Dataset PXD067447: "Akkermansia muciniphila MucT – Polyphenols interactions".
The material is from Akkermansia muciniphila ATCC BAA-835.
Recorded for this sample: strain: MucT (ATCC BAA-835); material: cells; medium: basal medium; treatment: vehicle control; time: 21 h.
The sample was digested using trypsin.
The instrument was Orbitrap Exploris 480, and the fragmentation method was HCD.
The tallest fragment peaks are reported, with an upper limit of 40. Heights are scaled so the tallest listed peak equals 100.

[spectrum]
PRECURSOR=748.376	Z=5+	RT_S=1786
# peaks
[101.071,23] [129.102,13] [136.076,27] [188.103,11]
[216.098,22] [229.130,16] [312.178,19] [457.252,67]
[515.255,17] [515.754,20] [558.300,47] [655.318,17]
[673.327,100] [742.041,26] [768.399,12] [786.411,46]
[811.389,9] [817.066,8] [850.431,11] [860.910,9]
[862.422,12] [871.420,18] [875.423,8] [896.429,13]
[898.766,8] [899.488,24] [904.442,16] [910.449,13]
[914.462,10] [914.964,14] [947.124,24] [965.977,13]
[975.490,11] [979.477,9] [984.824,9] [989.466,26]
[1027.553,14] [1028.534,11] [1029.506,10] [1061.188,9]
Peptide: NTMSQGAGKQPSDRYVAWKAGSQYVQLLDTPANR, probability 90%
Elemental formula: C161H253N49O52S | Calculated mass: 3736.8380 Da | Explained intensity: 69% | Cleavages seen: 12 of 33 | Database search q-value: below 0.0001 | Source protein: Tetratricopeptide TPR_2 repeat protein (Amuc_0544, B2UP12) | Protein positions: 996-1029 | Organism: Akkermansia muciniphila | Observed mass: 3736.844 Da
Fragment ions: 457.252 is y4, 229.130 is y4++, 558.300 is y5, 673.327 is y6, 786.411 is y7, 899.488 is y8, 1027.553 is y9, 216.098 is b2, 860.910 is b16++, 896.429 is b17++, 989.466 is b18++, 817.066 is b23+++, 871.420 is b24+++, 904.442 is b25+++, 947.124 is b26+++, 984.824 is b27+++, 655.318 is y6-H2O, 768.399 is y7-H2O, 188.103 is a2, 101.071 is imm. Q, 136.076 is imm. Y